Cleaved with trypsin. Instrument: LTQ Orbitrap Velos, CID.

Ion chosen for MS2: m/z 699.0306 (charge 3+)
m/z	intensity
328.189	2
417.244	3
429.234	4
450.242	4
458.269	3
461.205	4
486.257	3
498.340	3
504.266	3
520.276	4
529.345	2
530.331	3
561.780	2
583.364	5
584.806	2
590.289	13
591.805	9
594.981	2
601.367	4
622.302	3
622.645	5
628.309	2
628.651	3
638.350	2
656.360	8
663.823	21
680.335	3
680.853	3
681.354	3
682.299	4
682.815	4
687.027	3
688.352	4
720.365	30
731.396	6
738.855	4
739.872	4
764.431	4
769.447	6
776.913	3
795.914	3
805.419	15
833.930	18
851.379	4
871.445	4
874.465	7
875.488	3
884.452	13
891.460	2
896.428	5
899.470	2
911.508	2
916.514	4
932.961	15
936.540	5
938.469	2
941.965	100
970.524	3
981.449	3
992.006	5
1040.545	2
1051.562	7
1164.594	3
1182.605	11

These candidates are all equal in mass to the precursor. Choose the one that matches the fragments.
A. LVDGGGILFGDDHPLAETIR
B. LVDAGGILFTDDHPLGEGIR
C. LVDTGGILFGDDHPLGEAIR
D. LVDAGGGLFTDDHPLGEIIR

C (LVDTGGILFGDDHPLGEAIR). b and y ions matched to peaks: 5 for A, 3 for B, 16 for C and 5 for D.

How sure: near certain, 99%
Peaks accounted for: y18^2 at 941.965, y13^2 at 720.365, y12^2 at 663.823, y16^2 at 833.930, y18-H2O^2 at 932.961, y15^2 at 805.419, y11^2 at 590.289, y17^2 at 884.452, b7 at 656.360, b8 at 769.447, b4 at 429.234, b9 at 916.514, b5 at 486.257, y14^2 at 776.913, y9^2 at 504.266, y10^2 at 561.780, b3 at 328.189, y18^3 at 628.309, b7-H2O at 638.350